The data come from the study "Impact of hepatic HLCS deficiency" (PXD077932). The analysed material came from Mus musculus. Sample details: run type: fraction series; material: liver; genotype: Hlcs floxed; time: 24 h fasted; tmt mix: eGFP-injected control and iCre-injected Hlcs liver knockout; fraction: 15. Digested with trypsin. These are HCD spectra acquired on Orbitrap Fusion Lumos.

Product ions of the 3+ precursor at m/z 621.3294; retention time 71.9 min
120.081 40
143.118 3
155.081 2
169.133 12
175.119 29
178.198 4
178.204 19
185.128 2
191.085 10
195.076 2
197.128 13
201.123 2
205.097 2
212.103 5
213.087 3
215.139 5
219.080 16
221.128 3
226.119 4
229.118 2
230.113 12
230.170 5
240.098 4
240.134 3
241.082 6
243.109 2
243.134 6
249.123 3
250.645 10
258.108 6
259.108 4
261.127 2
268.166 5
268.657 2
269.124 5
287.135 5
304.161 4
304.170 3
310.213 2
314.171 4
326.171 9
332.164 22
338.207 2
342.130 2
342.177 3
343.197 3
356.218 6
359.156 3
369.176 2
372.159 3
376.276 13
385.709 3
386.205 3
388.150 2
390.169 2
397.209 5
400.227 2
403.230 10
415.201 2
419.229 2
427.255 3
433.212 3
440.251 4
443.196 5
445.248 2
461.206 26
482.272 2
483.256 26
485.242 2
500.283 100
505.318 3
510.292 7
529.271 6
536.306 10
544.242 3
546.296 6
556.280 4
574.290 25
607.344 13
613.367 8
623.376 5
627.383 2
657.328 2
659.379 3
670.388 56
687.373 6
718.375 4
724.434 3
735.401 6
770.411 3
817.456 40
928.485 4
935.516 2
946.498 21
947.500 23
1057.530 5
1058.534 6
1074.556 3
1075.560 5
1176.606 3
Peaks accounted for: 500.283 = y4; 670.388 = y6; 817.456 = y7; 120.081 = F immonium; 175.119 = y1; 461.206 = b4; 483.256 = y4-NH3; 574.290 = b5; 947.500 = y8 isotope; 332.164 = b3; 946.498 = y8; 219.080 = b2; 197.128 = internal PV; 169.133 = internal PV-CO; 230.113 = internal TQ; 191.085 = a2; 250.645 = y4^2; 403.230 = y3; 326.171 = internal PVE; 613.367 = y5; 510.292 = b5-CH4SO; 356.218 = internal LEL; 258.108 = internal QE; 687.373 = b6; 243.134 = internal LE; 546.296 = a5; 1058.534 = y9-NH3 isotope; 529.271 = y9-NH3^2; 212.103 = internal TQ-H2O; 623.376 = b6-CH4SO; 287.135 = y2-NH3; 443.196 = b4-H2O; 268.166 = b3-CH4SO; 397.209 = b4-CH4SO; 215.139 = internal LT; 1057.530 = y9-NH3; 314.171 = internal ALE; 928.485 = y8-H2O; 304.161 = y2; 240.098 = internal QE-H2O; 556.280 = b5-H2O; 343.197 = internal LTQ; 427.255 = internal ALEL; 1074.556 = y9; 433.212 = a4; 386.205 = y3-NH3; 770.411 = b7-H2O; 659.379 = a6; 304.170 = a3; 359.156 = internal TQE; 205.097 = internal FG; 338.207 = internal LEL-H2O; 229.118 = internal VE; 310.213 = internal IPV; 400.227 = y7-H2O^2; 482.272 = y4-H2O; 185.128 = internal AL; 155.081 = b2-CH4SO; 201.123 = internal VE-CO
First choice: M(+15.99)ALELLTQEFGIPVER
Match confidence: confident
Modifications: oxidation on M1 | Calculated mass: 1860.9655 Da | Mass error: +0.4 ppm | Intensity explained: 80% | Bond coverage: 14 of 15 | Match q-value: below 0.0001 | Protein match: Alanine--tRNA ligase, cytoplasmic (Aars1, Q8BGQ7) | Residues: 117-132 | Species: Mus musculus